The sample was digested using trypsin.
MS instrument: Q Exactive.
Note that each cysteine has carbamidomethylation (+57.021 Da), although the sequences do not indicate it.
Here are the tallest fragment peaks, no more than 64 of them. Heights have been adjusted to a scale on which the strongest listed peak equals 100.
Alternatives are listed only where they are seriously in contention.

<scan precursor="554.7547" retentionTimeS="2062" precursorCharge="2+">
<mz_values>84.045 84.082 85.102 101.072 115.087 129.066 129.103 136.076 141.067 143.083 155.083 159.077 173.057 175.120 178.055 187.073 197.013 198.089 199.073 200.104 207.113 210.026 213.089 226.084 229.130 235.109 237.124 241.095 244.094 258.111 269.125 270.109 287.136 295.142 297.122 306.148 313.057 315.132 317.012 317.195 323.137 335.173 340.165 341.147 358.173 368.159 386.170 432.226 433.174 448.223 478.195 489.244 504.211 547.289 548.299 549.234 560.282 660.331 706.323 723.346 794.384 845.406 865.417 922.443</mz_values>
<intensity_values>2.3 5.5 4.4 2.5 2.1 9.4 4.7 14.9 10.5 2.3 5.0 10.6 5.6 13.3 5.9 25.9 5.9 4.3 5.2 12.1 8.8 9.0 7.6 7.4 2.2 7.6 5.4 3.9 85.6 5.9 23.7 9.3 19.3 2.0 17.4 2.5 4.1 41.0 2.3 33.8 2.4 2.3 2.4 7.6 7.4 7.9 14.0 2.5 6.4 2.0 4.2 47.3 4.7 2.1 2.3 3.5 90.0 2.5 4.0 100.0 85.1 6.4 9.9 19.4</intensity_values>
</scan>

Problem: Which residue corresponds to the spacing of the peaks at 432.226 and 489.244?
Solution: Taking the difference yields 57.018, in agreement with glycine (G), residue mass 57.021.

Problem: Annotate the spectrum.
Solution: internal GA-CO 101.072; internal AA-CO 115.087; internal GA 129.066; imm Y 136.076; internal AA 143.083; a2 159.077; internal DG 173.057; y1 175.120; b2 187.073; internal GAA 200.104; internal AY-CO 207.113; b3-H2O 226.084; y2-NH3 229.130; internal AY 235.109; b3 244.094; internal DAA 258.111; a4 287.136; b4-H2O 297.122; internal AAY 306.148; b4 315.132; y3 317.195; a5 358.173; b5-H2O 368.159; b5 386.170; y4 432.226; y5 489.244; b6 549.234; y6 560.282; y7-NH3 706.323; y7 723.346; y8 794.384; y9 865.417; y10 922.443

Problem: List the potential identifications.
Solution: ADGAAYAGDAAR - confident, 99%

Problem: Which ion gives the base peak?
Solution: The ion observed at m/z 723.346 is y7. It represents the last 7 residues (YAGDAAR), charge 1+.

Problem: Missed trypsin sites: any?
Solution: None present.